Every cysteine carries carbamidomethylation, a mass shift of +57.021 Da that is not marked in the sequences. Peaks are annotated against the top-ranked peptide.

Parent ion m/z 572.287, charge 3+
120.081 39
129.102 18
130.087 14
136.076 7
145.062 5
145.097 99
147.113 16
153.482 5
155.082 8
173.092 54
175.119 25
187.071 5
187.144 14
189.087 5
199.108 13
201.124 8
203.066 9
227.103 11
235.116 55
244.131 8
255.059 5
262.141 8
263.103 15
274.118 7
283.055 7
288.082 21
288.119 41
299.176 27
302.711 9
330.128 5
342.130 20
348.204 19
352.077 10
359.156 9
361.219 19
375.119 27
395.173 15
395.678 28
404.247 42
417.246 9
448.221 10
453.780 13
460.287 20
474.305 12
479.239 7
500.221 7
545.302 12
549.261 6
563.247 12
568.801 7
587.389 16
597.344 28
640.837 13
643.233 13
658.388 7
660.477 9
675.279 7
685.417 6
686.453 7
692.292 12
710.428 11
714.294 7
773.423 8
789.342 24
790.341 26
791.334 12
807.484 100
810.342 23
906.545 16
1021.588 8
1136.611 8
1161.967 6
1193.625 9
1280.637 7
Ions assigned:
ion	m/z
y(1)	175.119
y(3)	361.219
y(4)	460.287
y(5)	597.344
y(5)^2	299.176
y(6)	710.428
y(7)	807.484
y(7)^2	404.247
y(8)	906.545
y(8)^2	453.780
y(9)	1021.588
y(10)	1136.611
y(10)^2	568.801
y(11)	1193.625
y(12)	1280.637
y(12)^2	640.837
b(2)	173.092
b(3)	288.119
b(2)-18	155.082
a(2)	145.097
internal SG	145.062
internal AD	187.071
internal DF	263.103
internal GN[+0.9840]D	288.082
internal N[+0.9840]DV	330.128
internal PLH	348.204
imm F	120.081
Candidates, best first:
* TADFSGN[+0.9840]DVPLHVSVR	0.98
Formula: C74H115N21O26
Monoisotopic mass: 1713.8322 Da
Intensity explained: 53%
Cleavages seen: 13 of 15
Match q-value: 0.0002
Precursor neutral mass: 1713.839 Da
Residues whose order the peaks leave open: T1-A2, S14-V15

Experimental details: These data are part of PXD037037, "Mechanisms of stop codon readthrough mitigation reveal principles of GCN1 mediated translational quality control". Species listed for the study: Caenorhabditis elegans and Homo sapiens. Peptides were generated by digestion with trypsin. Fragmentation was carried out by HCD, with Q Exactive HF as the instrument.